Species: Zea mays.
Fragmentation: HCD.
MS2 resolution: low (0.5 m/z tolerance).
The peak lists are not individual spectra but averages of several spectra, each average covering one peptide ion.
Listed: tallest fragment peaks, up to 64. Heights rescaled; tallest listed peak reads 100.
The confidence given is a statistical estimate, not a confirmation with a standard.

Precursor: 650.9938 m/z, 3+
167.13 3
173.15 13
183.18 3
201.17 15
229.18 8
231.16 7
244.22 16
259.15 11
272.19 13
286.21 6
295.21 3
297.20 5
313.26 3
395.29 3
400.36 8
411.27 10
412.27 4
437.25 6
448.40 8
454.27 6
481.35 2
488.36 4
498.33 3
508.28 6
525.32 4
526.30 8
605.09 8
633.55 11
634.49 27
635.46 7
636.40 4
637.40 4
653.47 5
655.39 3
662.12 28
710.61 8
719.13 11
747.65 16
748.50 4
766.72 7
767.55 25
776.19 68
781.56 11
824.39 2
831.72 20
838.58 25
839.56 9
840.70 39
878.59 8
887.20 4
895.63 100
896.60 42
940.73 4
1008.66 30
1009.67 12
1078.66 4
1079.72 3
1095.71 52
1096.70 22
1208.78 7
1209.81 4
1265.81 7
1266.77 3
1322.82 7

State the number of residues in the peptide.
It contains 20 residues.

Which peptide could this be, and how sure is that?
AAEEGGNGGLSLGGFFSRPK, 99%

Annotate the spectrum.
* 244.22 = y2+ or a3+
* 272.19 = b3+
* 400.36 = y3+
* 448.40 = y8++
* 605.09 = y11++
* 633.55 = y12++
* 634.49 = y5+
* 635.46 = y5+ isotope
* 662.12 = y13++
* 719.13 = y14++
* 747.65 = y15++
* 776.19 = y16++
* 781.56 = y6+
* 831.72 = y17-H2O++
* 838.58 = y7+
* 839.56 = y7+ isotope
* 840.70 = y17++
* 878.59 = y8-NH3+
* 895.63 = y8+
* 896.60 = y8+ isotope
* 940.73 = y19++
* 1008.66 = y9+
* 1009.67 = y9+ isotope
* 1078.66 = y10-NH3+
* 1079.72 = y10-NH3+ isotope
* 1095.71 = y10+
* 1096.70 = y10+ isotope
* 1208.78 = y11+
* 1209.81 = y11+ isotope
* 1265.81 = y12+
* 1266.77 = y12+ isotope
* 1322.82 = y13+